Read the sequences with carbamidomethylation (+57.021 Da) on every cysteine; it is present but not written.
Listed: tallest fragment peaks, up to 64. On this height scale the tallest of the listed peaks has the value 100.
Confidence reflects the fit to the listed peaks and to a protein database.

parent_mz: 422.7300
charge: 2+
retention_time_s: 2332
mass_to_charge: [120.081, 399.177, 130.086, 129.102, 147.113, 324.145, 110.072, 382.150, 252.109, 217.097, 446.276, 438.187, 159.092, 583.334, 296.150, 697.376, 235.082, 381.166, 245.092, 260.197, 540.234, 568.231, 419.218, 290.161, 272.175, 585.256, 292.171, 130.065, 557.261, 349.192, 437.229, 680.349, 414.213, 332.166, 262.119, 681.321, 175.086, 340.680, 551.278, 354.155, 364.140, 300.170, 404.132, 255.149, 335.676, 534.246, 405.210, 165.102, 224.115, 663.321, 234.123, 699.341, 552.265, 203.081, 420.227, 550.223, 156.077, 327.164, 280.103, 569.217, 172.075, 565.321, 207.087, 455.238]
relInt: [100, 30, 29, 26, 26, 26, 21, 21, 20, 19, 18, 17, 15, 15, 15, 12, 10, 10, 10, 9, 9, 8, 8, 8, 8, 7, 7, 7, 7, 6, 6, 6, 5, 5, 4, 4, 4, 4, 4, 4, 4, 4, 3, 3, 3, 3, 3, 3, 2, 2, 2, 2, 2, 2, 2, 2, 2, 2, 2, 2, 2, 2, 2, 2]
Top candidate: FNHWLK
Conf.: 90%
Modifications: none | Theoretical neutral mass: 843.4392 Da | Cleavages seen: 5 of 5 | From protein: Geranylgeranyl pyrophosphate synthase (GGPS1, O95749) | Residues whose order the peaks leave open: none
Peak annotations: 110.072 [imm H]; 120.081 [imm F]; 129.102 [y1-H2O]; 130.086 [y1-NH3]; 147.113 [y1]; 159.092 [imm W]; 224.115 [int. NH-CO]; 234.123 [a2]; 245.092 [b2-NH3]; 252.109 [int. NH]; 260.197 [y2]; 262.119 [b2]; 272.175 [int. WL-CO]; 292.171 [y4++]; 296.150 [int. HW-CO]; 300.170 [int. WL]; 324.145 [int. HW]; 340.680 [y5-NH3++]; 349.192 [y5++]; 381.166 [b3-H2O]; 382.150 [b3-NH3]; 399.177 [b3]; 414.213 [parent-NH3++]; 437.229 [int. HWL]; 438.187 [int. NHW]; 446.276 [y3]; 557.261 [a4]; 565.321 [y4-H2O]; 568.231 [b4-NH3]; 583.334 [y4]; 585.256 [b4]; 680.349 [y5-NH3]; 697.376 [y5]

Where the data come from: This one is from Homo sapiens. The spectra were recorded with HCD fragmentation.